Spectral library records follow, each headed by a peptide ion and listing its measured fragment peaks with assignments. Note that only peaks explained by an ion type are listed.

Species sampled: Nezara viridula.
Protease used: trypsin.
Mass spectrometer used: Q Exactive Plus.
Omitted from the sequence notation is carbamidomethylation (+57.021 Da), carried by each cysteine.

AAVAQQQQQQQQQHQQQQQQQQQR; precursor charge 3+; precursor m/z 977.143
242.150 ; intensité 1000 "b3"
257.125 ; intensité 292 "int(QQ)"
285.193 ; intensité 209 "a4"
303.178 ; intensité 99 "y2"
313.187 ; intensité 419 "b4"
328.163 ; intensité 187 "int(AQQ)"
385.184 ; intensité 95 "int(QQQ)"
431.238 ; intensité 261 "y3"
441.246 ; intensité 239 "b5"
559.296 ; intensité 236 "y4"
569.306 ; intensité 243 "b6"
687.353 ; intensité 275 "y5"
732.856 ; intensité 106 "y11^2"
788.376 ; intensité 196 "y12-NH3^2"
815.411 ; intensité 276 "y6"
852.401 ; intensité 296 "y13-NH3^2"
860.919 ; intensité 182 "y13^2"
916.436 ; intensité 290 "y14-NH3^2"
924.943 ; intensité 164 "y14^2"
943.470 ; intensité 372 "y7"
980.471 ; intensité 336 "y15-NH3^2"
988.982 ; intensité 310 "y15^2"
1044.500 ; intensité 342 "y16-NH3^2"
1044.999 ; intensité 508 "y16-NH3^2 isotope"
1053.006 ; intensité 316 "y16^2"
1071.532 ; intensité 256 "y8"
1108.520 ; intensité 551 "y17-NH3^2"
1117.029 ; intensité 266 "y17^2"
1117.536 ; intensité 479 "y17^2 isotope"
1172.553 ; intensité 636 "y18-NH3^2"
1181.076 ; intensité 418 "y18^2"
1199.590 ; intensité 271 "y9"
1236.583 ; intensité 655 "y19-NH3^2"
1245.102 ; intensité 554 "y19^2"
1300.614 ; intensité 556 "y20-NH3^2"
1309.131 ; intensité 354 "y20^2"
1344.654 ; intensité 444 "y21^2"
1464.720 ; intensité 180 "y11"
Chance of being right: 0.99

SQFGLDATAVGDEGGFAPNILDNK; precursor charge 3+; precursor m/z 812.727
173.056 ; intensité 120 "int(GD)"
177.102 ; intensité 77 "int(FG-CO)"
205.097 ; intensité 83 "int(FG)"
212.103 ; intensité 378 "int(PN)"
216.098 ; intensité 623 "b2"
244.129 ; intensité 81 "y2-NH3"
245.076 ; intensité 81 "int(DE)"
261.155 ; intensité 502 "y2"
262.118 ; intensité 111 "int(GGF)"
272.125 ; intensité 97 "int(VGD)"
302.099 ; intensité 121 "int(GDE)"
325.186 ; intensité 261 "int(PNI)"
333.155 ; intensité 72 "int(QFG)"
345.155 ; intensité 116 "b3-H2O"
363.166 ; intensité 125 "b3"
376.182 ; intensité 445 "y3"
407.227 ; intensité 505 "y7^2"
433.209 ; intensité 160 "int(FGLD)"
438.270 ; intensité 95 "int(PNIL)"
442.746 ; intensité 158 "y8^2"
489.266 ; intensité 634 "y4"
515.257 ; intensité 73 "b5-H2O"
533.271 ; intensité 174 "b5"
553.298 ; intensité 274 "int(PNILD)"
602.352 ; intensité 195 "y5"
630.282 ; intensité 122 "b6-H2O"
648.297 ; intensité 140 "b6"
716.400 ; intensité 175 "y6"
719.342 ; intensité 112 "b7"
796.420 ; intensité 200 "y7-NH3"
802.368 ; intensité 165 "b8-H2O"
820.383 ; intensité 177 "b8"
867.461 ; intensité 87 "y8-NH3"
873.409 ; intensité 282 "b9-H2O"
884.483 ; intensité 1000 "y8"
891.419 ; intensité 246 "b9"
972.482 ; intensité 162 "b10-H2O"
990.485 ; intensité 263 "b10"
1031.552 ; intensité 245 "y9"
1088.567 ; intensité 291 "y10"
1145.592 ; intensité 567 "y11"
1162.540 ; intensité 81 "b12"
1256.614 ; intensité 75 "y12-H2O"
1274.632 ; intensité 75 "y12"
1387.619 ; intensité 112 "b15-H2O"
1446.687 ; intensité 272 "y14"
Chance of being right: 0.99

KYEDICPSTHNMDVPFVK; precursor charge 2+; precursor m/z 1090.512
217.133 ; intensité 37 "int(PF-CO)"
245.128 ; intensité 169 "int(PF)"
246.180 ; intensité 133 "y2"
344.197 ; intensité 119 "int(VPF)"
393.248 ; intensité 56 "y3"
490.302 ; intensité 1000 "y4"
536.236 ; intensité 215 "b4"
589.370 ; intensité 435 "y5"
621.326 ; intensité 74 "a5"
649.316 ; intensité 231 "b5"
766.362 ; intensité 39 "y13^2"
781.349 ; intensité 50 "a6"
809.344 ; intensité 342 "b6"
845.858 ; intensité 262 "b14^2"
949.476 ; intensité 102 "y8"
967.919 ; intensité 169 "b16^2"
1017.456 ; intensité 286 "b17^2"
1026.467 ; intensité 111 "y17^2"
1081.500 ; intensité 55 "parent-H2O^2"
1081.998 ; intensité 184 "parent-NH3^2"
1086.532 ; intensité 48 "y9"
1231.557 ; intensité 52 "b10"
1274.611 ; intensité 50 "y11"
1371.674 ; intensité 477 "y12"
1531.708 ; intensité 307 "y13"
1591.656 ; intensité 435 "b13"
1644.774 ; intensité 120 "y14"
1690.722 ; intensité 619 "b14"
Chance of being right: 0.99

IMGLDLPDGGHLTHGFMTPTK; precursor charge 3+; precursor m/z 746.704
171.113 ; intensité 46 "int(GL)"
183.149 ; intensité 137 "int(LP-CO)"
189.069 ; intensité 47 "int(MG)"
201.123 ; intensité 158 "int(LD-CO)"
211.144 ; intensité 124 "int(LP)"
217.136 ; intensité 801 "a2"
229.118 ; intensité 54 "int(LD)"
245.131 ; intensité 237 "b2"
286.141 ; intensité 246 "int(GLD)"
302.153 ; intensité 427 "b3"
345.212 ; intensité 446 "y3"
399.222 ; intensité 56 "int(GLDL)"
417.178 ; intensité 116 "int(MGLD)"
530.266 ; intensité 51 "b5"
692.347 ; intensité 286 "y13^2"
781.385 ; intensité 127 "y7"
789.375 ; intensité 133 "y15-H2O^2"
798.383 ; intensité 1000 "y15^2"
854.924 ; intensité 378 "y16^2"
903.436 ; intensité 51 "y17-H2O^2"
912.439 ; intensité 365 "b9"
968.970 ; intensité 55 "y18^2"
988.497 ; intensité 51 "y19-H2O^2"
988.981 ; intensité 138 "y19-NH3^2"
997.493 ; intensité 548 "y19^2"
1019.501 ; intensité 171 "y9"
1063.001 ; intensité 144 "y20^2"
1595.766 ; intensité 173 "y15"
Chance of being right: 0.99

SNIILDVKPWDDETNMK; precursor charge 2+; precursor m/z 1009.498
147.112 ; intensité 48 "y1"
199.179 ; intensité 26 "int(II-CO)"
202.082 ; intensité 660 "b2"
227.175 ; intensité 25 "int(II)"
228.171 ; intensité 54 "int(VK)"
278.152 ; intensité 95 "y2"
287.171 ; intensité 91 "a3"
315.165 ; intensité 977 "b3"
342.202 ; intensité 86 "int(ILD)"
375.169 ; intensité 44 "y3-NH3"
392.194 ; intensité 78 "y3"
400.254 ; intensité 66 "a4"
410.237 ; intensité 26 "b4-H2O"
411.223 ; intensité 26 "b4-NH3"
428.249 ; intensité 457 "b4"
455.287 ; intensité 50 "int(IILD)"
493.242 ; intensité 79 "y4"
513.337 ; intensité 26 "a5"
523.322 ; intensité 23 "b5-H2O"
524.310 ; intensité 25 "b5-NH3"
541.334 ; intensité 143 "b5"
622.285 ; intensité 148 "y5"
639.343 ; intensité 39 "b6-NH3"
656.364 ; intensité 199 "b6"
737.310 ; intensité 140 "y6"
738.407 ; intensité 60 "b7-NH3"
755.431 ; intensité 126 "b7"
795.878 ; intensité 70 "y13^2"
852.413 ; intensité 91 "y14^2"
1000.995 ; intensité 100 "parent-NH3^2"
1038.422 ; intensité 25 "y8"
1117.463 ; intensité 53 "y9-H2O"
1118.458 ; intensité 88 "y9-NH3"
1135.471 ; intensité 1000 "y9"
1245.554 ; intensité 25 "y10-H2O"
1246.546 ; intensité 43 "y10-NH3"
1263.566 ; intensité 368 "y10"
1281.687 ; intensité 43 "b11"
1282.683 ; intensité 56 "b11 isotope"
1345.607 ; intensité 24 "y11-NH3"
1362.636 ; intensité 236 "y11"
1459.655 ; intensité 24 "y12-H2O"
1460.634 ; intensité 62 "y12-NH3"
1477.660 ; intensité 274 "y12"
1590.750 ; intensité 226 "y13"
1703.829 ; intensité 63 "y14"
1740.851 ; intensité 24 "b15"
1741.851 ; intensité 47 "b15 isotope"
Chance of being right: 0.99